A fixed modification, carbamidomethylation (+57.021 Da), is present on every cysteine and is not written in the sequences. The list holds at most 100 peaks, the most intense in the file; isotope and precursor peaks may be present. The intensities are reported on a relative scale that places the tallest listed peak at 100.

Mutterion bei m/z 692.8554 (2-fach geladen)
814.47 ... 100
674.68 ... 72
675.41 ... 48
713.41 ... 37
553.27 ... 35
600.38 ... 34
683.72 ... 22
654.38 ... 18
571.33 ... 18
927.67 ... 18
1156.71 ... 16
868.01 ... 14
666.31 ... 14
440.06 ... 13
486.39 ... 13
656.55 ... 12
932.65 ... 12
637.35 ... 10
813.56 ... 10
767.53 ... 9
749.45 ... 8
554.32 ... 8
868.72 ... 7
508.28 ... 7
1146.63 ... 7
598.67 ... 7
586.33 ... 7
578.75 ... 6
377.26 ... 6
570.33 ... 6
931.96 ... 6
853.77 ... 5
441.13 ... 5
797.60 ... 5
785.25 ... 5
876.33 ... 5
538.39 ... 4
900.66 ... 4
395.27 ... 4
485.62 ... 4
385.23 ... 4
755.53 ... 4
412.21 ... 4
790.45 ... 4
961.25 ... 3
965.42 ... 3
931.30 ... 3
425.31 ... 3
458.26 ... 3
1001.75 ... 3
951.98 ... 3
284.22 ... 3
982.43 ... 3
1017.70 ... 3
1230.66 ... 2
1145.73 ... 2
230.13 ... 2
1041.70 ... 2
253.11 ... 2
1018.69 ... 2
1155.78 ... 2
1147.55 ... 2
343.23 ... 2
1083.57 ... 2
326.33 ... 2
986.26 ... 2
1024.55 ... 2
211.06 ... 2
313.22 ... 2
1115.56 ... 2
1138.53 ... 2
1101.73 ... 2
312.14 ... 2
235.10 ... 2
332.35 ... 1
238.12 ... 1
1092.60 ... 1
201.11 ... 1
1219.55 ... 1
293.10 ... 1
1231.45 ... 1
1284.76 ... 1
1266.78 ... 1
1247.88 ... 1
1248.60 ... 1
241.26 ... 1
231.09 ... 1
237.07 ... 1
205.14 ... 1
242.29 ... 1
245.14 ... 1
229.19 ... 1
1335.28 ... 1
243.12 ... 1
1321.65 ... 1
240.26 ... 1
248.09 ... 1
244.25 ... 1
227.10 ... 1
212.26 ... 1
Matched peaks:
284.22 y2 +EK(+8.01)
385.23 y3 +T
486.39 y4 +T
600.38 y5 +N
713.41 y6 +L
814.47 y7 +T
927.67 y8 +L
1041.70 y9 +N
1156.71 y10 +D
458.26 b4
571.33 b5 +L
1230.66 b11
553.27 b5-18
654.38 b6-18
767.53 b7-18
1083.57 b10-18
683.72 precursor-18(2+)
Peptide: EVDNLTLNTTEK(+8.01)
Conf.: 99%
Formula: C51[13C]6H97N13[15N]2O24
Bonds covered: 10 of 11
Precursor neutral mass: 1383.696 Da

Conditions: Sample source (organism): Staphylococcus aureus subsp. aureus str. Newman. Sample details: strain: Newman; material: cells; medium: chemically defined medium without methionine; treatment: methionine addition after methionine deprivation; dose: 10 mM methionine. The proteins were cleaved with trypsin. MS2 resolution: low (0.5 m/z tolerance).